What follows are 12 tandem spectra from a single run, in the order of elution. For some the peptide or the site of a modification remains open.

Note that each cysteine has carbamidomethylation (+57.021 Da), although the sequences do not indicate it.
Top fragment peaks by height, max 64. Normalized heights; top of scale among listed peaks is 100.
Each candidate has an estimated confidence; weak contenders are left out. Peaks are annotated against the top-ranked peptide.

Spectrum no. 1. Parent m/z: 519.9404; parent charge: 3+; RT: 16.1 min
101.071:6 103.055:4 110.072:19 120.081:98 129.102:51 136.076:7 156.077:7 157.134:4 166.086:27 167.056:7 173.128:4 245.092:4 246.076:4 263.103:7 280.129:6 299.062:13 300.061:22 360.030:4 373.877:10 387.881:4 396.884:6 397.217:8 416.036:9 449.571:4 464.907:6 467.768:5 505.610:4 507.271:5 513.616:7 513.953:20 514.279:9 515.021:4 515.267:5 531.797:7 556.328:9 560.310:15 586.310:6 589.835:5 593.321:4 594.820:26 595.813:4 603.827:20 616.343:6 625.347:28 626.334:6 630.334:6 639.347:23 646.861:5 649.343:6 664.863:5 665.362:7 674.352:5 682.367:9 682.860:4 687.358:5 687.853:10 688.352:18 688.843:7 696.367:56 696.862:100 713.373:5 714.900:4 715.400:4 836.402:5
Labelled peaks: 166.086 (y1); 280.129 (y2); 556.328 (b4); 467.768 (b7++); 531.797 (b8++); 560.310 (b9++); 603.827 (b10++); 639.347 (b11++); 696.367 (b12++); 263.103 (y2-NH3); 594.820 (b10-H2O++); 630.334 (b11-H2O++); 687.358 (b12-H2O++); 687.853 (b12-NH3++); 507.271 (int HLQQ); 101.071 (imm. Q); 110.072 (imm. H); 120.081 (imm. F); 688.352 (b12-NH3++ 13C)
Match: RKRDHLQQGSANF with an M+1 precursor
Conf.: 0.99
Other possibilities: none in contention
Molecular formula: C65H105N25O20
Bond coverage: 7 of 12

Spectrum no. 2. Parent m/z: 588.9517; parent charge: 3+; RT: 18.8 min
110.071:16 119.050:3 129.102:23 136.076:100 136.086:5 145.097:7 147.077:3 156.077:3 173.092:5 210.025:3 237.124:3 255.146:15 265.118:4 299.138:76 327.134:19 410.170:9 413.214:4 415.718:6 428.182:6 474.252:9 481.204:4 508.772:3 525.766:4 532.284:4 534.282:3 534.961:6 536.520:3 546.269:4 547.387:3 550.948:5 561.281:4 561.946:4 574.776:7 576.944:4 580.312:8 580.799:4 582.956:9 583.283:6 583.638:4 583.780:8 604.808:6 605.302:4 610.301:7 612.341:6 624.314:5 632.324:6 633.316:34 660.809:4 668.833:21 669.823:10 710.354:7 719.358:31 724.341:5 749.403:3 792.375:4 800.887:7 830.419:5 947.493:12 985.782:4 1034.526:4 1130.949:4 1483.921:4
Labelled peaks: 255.146 (y2); 413.214 (y4); 612.341 (y6); 749.403 (y7); 947.493 (y9); 474.252 (y9++); 1034.526 (y10); 561.281 (y11++); 604.808 (y12++); 633.316 (y13++); 668.833 (y14++); 719.358 (y15++); 800.887 (y16++); 327.134 (b2); 428.182 (b3); 508.772 (y10-H2O++); 624.314 (y13-H2O++); 710.354 (y15-H2O++); 792.375 (y16-NH3++); 410.170 (b3-H2O); 481.204 (b4-H2O); 299.138 (a2); 145.097 (int TA-CO); 173.092 (int TA); 237.124 (int YT-CO); 265.118 (int YT); 110.071 (imm. H); 136.076 (imm. Y)
Match: YYTAGSSSPTHAKSAHV with an M+1 precursor
Conf.: 0.99
Other possibilities: none in contention
Molecular formula: C77H114N22O26
Bond coverage: 12 of 16

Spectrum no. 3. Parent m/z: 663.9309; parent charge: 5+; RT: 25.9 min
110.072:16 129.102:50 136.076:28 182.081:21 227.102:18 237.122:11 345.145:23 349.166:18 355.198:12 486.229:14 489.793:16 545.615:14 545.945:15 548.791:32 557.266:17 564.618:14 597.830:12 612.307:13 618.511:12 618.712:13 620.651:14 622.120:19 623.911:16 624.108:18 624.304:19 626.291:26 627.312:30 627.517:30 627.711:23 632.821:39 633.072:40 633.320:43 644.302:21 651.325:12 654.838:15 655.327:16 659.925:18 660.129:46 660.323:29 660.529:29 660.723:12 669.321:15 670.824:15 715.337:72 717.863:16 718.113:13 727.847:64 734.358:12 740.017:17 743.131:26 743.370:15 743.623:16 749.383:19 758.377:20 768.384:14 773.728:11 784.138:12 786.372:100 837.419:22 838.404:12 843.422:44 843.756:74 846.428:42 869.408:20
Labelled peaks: 182.081 (y1); 345.145 (y2); 869.408 (y7); 548.791 (y9++); 749.383 (y13++); 545.615 (y14+++); 846.428 (y15++); 564.618 (y15+++); 620.651 (y17+++); 843.422 (y23+++); 486.229 (b4); 557.266 (b5); 644.302 (b6); 715.337 (b7); 786.372 (b8); 670.824 (b13++); 727.847 (b14++); 740.017 (b22+++); 837.419 (y15-H2O++); 626.291 (b6-H2O); 349.166 (b7-H2O++); 758.377 (a8); 659.925 (precursor-H2O^5); 660.129 (precursor-NH3^5); 227.102 (int PE); 355.198 (int PEK); 669.321 (int PEKAEN); 110.072 (imm. H); 136.076 (imm. Y); 545.945 (y14+++ 13C); 843.756 (y23+++ 13C)
Match: DRDVASAAPEKAENPAGHGSKEVKGKTHTYY with an M+2 precursor
Conf.: 0.90
Other possibilities: none in contention
Molecular formula: C142H221N43O49
Bond coverage: 14 of 30

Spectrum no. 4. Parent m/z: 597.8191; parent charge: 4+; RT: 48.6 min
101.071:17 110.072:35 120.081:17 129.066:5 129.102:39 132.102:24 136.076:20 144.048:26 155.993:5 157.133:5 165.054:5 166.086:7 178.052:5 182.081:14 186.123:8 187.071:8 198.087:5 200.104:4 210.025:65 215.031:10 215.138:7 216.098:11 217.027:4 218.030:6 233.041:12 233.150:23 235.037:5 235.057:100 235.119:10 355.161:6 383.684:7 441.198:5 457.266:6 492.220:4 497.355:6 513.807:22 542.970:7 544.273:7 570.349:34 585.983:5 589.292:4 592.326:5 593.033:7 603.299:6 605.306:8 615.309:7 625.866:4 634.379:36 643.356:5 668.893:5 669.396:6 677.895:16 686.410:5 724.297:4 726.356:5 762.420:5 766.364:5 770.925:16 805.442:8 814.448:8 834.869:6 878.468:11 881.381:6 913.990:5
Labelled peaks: 132.102 (y1); 233.150 (y2); 457.266 (b8++); 513.807 (b9++); 570.349 (b10++); 634.379 (b11++); 677.895 (b12++); 770.925 (b14++); 814.448 (b15++); 878.468 (b16++); 585.983 (b16+++); 913.990 (b17++); 215.138 (y2-H2O); 544.273 (y6-H2O); 615.309 (y7-H2O); 120.081 (b2-H2O++); 625.866 (b11-NH3++); 668.893 (b12-H2O++); 762.420 (b14-NH3++); 805.442 (b15-H2O++); 101.071 (imm. Q); 669.396 (b12-H2O++ 13C)
Match: KQRKTAAELLQSQ(deam)GSQAGGSQTL
Conf.: 0.95
Other possibilities: none in contention
Molecular formula: C98H170N32O37
Bond coverage: 11 of 22

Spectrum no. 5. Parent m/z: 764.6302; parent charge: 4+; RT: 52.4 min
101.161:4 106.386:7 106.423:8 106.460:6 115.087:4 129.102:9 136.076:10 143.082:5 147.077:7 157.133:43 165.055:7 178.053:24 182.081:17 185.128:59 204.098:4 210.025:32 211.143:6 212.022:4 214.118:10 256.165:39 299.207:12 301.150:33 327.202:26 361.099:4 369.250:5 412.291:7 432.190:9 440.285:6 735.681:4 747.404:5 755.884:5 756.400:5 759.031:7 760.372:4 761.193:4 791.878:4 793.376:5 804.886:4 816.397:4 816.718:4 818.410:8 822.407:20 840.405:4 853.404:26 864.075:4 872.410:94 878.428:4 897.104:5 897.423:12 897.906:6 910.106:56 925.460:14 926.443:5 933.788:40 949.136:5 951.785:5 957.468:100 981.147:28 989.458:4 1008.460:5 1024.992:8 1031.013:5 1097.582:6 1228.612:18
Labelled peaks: 182.081 (y1); 822.407 (y8); 1008.460 (y10); 853.404 (y26+++); 872.410 (y27+++); 910.106 (y28+++); 933.788 (y29+++); 957.468 (y30+++); 981.147 (y31+++); 185.128 (b2); 256.165 (b3); 327.202 (b4); 440.285 (b5); 925.460 (b30+++); 157.133 (a2); 299.207 (a4); 412.291 (a5); 115.087 (int AA-CO); 143.082 (int AA); 214.118 (int AAA); 136.076 (imm. Y)
Match: LAAALGPAGERAGSRPQSPSGDADARGDAAVY with an M+1 precursor
Conf.: 0.90
Other possibilities: none in contention
Molecular formula: C127H204N42O46
Bond coverage: 10 of 31

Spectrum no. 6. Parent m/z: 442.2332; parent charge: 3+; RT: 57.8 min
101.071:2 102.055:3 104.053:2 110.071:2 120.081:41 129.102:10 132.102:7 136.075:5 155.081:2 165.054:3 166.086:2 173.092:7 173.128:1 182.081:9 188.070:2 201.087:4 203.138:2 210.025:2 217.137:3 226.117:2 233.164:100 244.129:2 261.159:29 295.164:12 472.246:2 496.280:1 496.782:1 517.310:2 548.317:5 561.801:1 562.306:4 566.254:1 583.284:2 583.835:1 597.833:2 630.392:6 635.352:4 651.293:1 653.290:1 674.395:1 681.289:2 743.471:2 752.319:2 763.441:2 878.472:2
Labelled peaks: 182.081 (y1); 548.317 (y4); 635.352 (y5); 763.441 (y6); 878.472 (y7); 496.280 (y8++); 561.801 (y9++); 201.087 (b2); 173.092 (a2); 102.055 (imm. E); 104.053 (imm. M); 136.075 (imm. Y); 496.782 (y8++ 13C); 562.306 (y9++ 13C)
Match: AEMLDKSPIRY with an M+2 precursor
Conf.: 0.99
Other possibilities: none in contention
Molecular formula: C58H95N15O18S
Bond coverage: 7 of 10

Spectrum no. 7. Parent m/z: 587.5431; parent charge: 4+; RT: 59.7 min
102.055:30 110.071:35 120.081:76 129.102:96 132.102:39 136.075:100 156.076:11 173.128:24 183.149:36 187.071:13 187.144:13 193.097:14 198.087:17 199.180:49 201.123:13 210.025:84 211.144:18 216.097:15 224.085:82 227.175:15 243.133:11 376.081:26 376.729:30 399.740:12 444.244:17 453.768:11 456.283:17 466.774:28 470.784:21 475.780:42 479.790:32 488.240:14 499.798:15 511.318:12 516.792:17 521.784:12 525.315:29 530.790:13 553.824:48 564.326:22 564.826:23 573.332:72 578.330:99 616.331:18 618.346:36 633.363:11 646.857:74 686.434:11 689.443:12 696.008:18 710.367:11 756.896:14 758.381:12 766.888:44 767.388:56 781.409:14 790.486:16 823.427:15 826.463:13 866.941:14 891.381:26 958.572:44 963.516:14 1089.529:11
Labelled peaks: 132.102 (y1); 891.381 (y8); 376.729 (b7++); 475.780 (b9++); 525.315 (b10++); 553.824 (b11++); 618.346 (b12++); 646.857 (b13++); 756.896 (b15++); 866.941 (b17++); 696.008 (b20+++); 243.133 (y2-H2O); 466.774 (b9-H2O++); 102.055 (imm. E); 110.071 (imm. H); 136.075 (imm. Y)
Match: RRATAPVPTVGEGYGYGHESEL with an M+1 precursor
Conf.: 0.99
Other possibilities: none in contention
Molecular formula: C102H156N30O34
Bond coverage: 11 of 21

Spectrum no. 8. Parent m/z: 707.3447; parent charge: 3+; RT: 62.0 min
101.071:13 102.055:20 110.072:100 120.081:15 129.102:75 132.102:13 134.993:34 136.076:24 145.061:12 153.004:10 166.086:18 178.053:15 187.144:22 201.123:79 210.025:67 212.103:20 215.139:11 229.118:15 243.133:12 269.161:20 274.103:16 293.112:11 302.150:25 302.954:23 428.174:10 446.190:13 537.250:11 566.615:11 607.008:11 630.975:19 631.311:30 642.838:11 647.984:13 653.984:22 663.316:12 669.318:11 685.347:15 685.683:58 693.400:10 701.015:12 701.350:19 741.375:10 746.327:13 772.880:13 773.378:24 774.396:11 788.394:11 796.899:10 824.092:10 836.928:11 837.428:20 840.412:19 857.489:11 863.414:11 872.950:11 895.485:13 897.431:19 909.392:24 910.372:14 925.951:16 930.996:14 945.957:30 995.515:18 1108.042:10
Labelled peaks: 132.102 (y1); 269.161 (y2); 701.350 (y5); 773.378 (y13++); 837.428 (y14++); 872.950 (y15++); 145.061 (b2); 274.103 (b3); 446.190 (b5); 631.311 (b7); 746.327 (b8); 909.392 (b9); 925.951 (b17++); 741.375 (y13-CH4SO++); 428.174 (b5-H2O); 685.683 (precursor-CH4SO+++); 701.015 (precursor-H2O+++); 102.055 (imm. E); 110.072 (imm. H); 136.076 (imm. Y)
Match: SGETAKGDYPLEAVRM(ox)Q(deam)HL with an M+1 precursor
Conf.: 0.80
Other possibilities: SGETAKGDYPLEAVRM(ox)QHL with an M+2 precursor [0.10]
Deamidation and a 13C precursor both add about 1 Da.

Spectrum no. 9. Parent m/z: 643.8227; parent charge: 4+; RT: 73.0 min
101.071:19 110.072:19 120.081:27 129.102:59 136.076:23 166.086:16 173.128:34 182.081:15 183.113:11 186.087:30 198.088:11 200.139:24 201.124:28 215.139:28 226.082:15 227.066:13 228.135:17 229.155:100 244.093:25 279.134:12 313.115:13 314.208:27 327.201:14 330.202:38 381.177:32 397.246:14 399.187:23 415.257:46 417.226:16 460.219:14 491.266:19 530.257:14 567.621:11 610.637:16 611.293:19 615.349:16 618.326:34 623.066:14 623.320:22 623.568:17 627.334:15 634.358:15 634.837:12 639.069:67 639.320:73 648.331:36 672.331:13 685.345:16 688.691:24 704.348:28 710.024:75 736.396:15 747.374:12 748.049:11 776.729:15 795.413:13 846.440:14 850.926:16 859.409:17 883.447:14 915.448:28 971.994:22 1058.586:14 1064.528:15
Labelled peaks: 859.409 (y7); 736.396 (y12++); 491.266 (y12+++); 850.926 (y14++); 567.621 (y14+++); 915.448 (y15++); 610.637 (y15+++); 971.994 (y16++); 648.331 (y16+++); 1064.528 (y18++); 710.024 (y18+++); 776.729 (y20+++); 244.093 (b2); 685.345 (b12++); 795.413 (y7-CH4SO); 883.447 (y15-CH4SO++); 226.082 (b2-H2O); 227.066 (b2-NH3); 313.115 (b3-H2O); 101.071 (a1); 639.069 (precursor-H2O++++); 639.320 (precursor-NH3++++); 110.072 (imm. H)
Match: QDSIGQLENDLRNTKSEM(ox)ARHL with an M+1 precursor
Conf.: 0.90
Other possibilities: none in contention
Molecular formula: C104H175N35O39S
Bond coverage: 8 of 21

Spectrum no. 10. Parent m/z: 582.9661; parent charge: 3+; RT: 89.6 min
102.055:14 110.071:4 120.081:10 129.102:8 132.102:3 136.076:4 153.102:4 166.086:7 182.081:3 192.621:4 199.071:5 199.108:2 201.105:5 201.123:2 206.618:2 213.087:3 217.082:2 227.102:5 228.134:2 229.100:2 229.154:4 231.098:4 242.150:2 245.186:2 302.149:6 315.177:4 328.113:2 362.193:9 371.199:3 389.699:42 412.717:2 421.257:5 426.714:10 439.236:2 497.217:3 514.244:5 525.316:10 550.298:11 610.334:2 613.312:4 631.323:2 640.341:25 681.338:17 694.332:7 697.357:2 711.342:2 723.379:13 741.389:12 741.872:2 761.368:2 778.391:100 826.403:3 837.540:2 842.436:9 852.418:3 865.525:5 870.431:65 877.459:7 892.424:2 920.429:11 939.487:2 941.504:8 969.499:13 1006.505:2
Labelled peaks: 166.086 (y1); 421.257 (y3); 550.298 (y4); 681.338 (y5); 778.391 (y6); 389.699 (y6++); 877.459 (y7); 439.236 (y7++); 1006.505 (y8); 315.177 (b3); 206.618 (b4++); 525.316 (b5); 640.341 (b6); 741.389 (b7); 371.199 (b7++); 870.431 (b8); 969.499 (b9); 741.872 (b13++); 761.368 (y6-NH3); 723.379 (b7-H2O); 362.193 (b7-H2O++); 852.418 (b8-H2O); 426.714 (b8-H2O++); 842.436 (a8); 941.504 (a9); 199.071 (int DT-H2O); 199.108 (int TP); 201.105 (int PM-CO); 213.087 (int TE-H2O); 217.082 (int DT); 229.100 (int PM); 231.098 (int TE); 514.244 (int PMER); 613.312 (int PMERV); 102.055 (imm. E); 120.081 (imm. F)
Match: RGTPLDTEVPMERVF
Conf.: 0.99
Other possibilities: none in contention
Molecular formula: C76H123N21O24S
Bond coverage: 12 of 14
Cleavage: one end was not made by the enzyme

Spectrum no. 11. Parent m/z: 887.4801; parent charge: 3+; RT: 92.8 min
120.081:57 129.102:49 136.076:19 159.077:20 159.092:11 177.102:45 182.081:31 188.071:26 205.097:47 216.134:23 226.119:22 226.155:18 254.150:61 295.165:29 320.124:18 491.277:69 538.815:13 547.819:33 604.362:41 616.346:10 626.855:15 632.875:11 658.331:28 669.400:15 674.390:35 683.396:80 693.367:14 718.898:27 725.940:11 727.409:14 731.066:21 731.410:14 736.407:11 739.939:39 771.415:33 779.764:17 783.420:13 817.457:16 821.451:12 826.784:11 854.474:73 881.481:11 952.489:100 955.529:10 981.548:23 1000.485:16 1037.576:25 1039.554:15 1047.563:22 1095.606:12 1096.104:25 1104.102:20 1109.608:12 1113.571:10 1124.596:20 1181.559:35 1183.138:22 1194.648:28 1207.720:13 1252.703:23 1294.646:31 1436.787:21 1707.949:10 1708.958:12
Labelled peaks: 182.081 (y1); 295.165 (y2); 952.489 (y8); 1181.559 (y11); 1294.646 (y12); 1194.648 (y22++); 159.077 (b2); 881.481 (b8); 1037.576 (b10); 1252.703 (b12); 626.855 (b12++); 683.396 (b13++); 739.939 (b14++); 1707.949 (b17); 854.474 (b17++); 1109.608 (b22++); 1183.138 (b23++); 254.150 (b3-H2O); 674.390 (b13-H2O++); 216.134 (int SK); 226.119 (int PQ); 226.155 (int PK); 658.331 (int PKGNNF); 120.081 (imm. F); 136.076 (imm. Y); 1708.958 (b17 13C)
Match: ASLPQVERGVSKIIGGDPKGNNFLY with an M+1 precursor
Conf.: 0.99
Other possibilities: none in contention
Molecular formula: C119H191N33O36
Bond coverage: 11 of 24

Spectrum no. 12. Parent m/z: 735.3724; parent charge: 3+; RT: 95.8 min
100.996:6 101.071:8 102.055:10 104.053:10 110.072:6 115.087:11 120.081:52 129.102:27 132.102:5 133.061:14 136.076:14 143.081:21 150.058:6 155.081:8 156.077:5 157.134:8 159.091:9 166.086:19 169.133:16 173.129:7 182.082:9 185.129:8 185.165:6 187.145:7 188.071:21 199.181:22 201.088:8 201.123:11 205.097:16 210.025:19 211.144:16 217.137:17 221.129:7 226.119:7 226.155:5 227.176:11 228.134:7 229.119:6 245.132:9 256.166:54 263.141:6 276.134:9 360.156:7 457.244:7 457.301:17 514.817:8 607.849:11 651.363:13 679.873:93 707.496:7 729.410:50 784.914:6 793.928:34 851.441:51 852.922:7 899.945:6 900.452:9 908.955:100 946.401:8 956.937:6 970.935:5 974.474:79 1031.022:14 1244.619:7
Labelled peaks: 132.102 (y1); 457.301 (y8++); 514.817 (y9++); 607.849 (y11++); 651.363 (y12++); 679.873 (y13++); 729.410 (y14++); 793.928 (y15++); 851.441 (y16++); 908.955 (y17++); 974.474 (y18++); 1031.022 (y19++); 143.081 (b2); 256.166 (b3); 899.945 (y17-H2O++); 115.087 (a2); 157.134 (int AL-CO); 185.129 (int AL); 199.181 (int LL-CO); 201.123 (int EV-CO); 217.137 (int LM-CO); 227.176 (int LL); 229.119 (int EV); 245.132 (int LM); 360.156 (int LMD); 102.055 (imm. E); 104.053 (imm. M); 900.452 (y17-H2O++ 13C)
Match: AALMDDEVGSGEDLLRAARTL with an M+1 precursor
Conf.: 0.99
Other possibilities: none in contention
Molecular formula: C91H155N27O34S
Bond coverage: 12 of 20

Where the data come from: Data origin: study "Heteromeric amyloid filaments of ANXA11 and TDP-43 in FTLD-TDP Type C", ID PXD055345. The origin of the sample is Homo sapiens. Sarkosyl-insoluble filaments were extracted from cortex of individuals with FTLD-TDP Type C and analysed by chymotryptic peptide mass spectrometry. The aim was to identify the proteins that make up the filaments, including ANXA11 together with TDP-43. Runs are STAGE-tip peptide fractions from two individuals. Experimental condition: material: prefrontal cortex, sarkosyl-insoluble filament extract; clinical group: FTLD-TDP type C; extract: sarkosyl-insoluble, chymotrypsin digest; fraction: 3. Protease: chymotrypsin. The instrument in this experiment was Q Exactive Plus; ions were fragmented by HCD.